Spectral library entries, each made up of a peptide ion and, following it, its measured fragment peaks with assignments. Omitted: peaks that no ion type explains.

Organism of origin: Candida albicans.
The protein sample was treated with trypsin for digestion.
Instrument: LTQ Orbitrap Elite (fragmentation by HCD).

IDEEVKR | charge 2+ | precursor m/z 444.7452
775.40	100 y6
175.12	57 y1
660.37	48 y5
201.12	29 a2
531.33	23 y4
229.12	21 b2
321.68	17 y5-H2O 2+
402.28	16 y3
102.06	13 immonium E
158.09	10 y1-NH3
303.21	10 y2
112.09	10 immonium R-NH3
374.12	6 int DEE
330.69	6 y5 2+
Reliability: 0.99